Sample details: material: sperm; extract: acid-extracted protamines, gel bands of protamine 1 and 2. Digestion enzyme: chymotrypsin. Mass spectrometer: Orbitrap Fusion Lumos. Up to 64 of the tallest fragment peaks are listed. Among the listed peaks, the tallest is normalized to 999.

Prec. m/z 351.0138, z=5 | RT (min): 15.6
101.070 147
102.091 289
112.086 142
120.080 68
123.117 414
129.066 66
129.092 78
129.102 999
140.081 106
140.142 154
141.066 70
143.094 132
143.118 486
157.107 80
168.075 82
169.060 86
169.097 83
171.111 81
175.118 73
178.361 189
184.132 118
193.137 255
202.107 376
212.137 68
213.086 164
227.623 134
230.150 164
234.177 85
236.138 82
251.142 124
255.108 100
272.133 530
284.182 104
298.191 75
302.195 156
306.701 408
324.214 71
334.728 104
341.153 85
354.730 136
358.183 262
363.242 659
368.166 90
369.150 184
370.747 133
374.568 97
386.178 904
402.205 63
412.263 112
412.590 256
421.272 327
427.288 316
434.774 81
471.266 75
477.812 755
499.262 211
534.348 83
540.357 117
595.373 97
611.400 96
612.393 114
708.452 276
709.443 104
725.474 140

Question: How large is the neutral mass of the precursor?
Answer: 1750.033 Da = 5 × (m/z − 1.00728).

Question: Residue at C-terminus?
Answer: Leucine or isoleucine, i.e. L/I.

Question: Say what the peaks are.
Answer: y6 (725.474); y6++ (363.242); y7++ +K (427.288); y8++ +T (477.812); y9++ +I (534.348); b2 +RD (272.133); b3 +N (386.178); b4 +I (499.262); y4-NH3 (540.357); y5-NH3 (611.400); y6-NH3 (708.452); y6-NH3++ (354.730); b2-NH3 (255.108); b3-H2O (368.166); b3-NH3 (369.150); a3 (358.183); a4 (471.266); immonium Q (101.070); immonium R-NH3 (112.086)

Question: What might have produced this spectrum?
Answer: RDNIQGITKPAIRRL, firm, 99%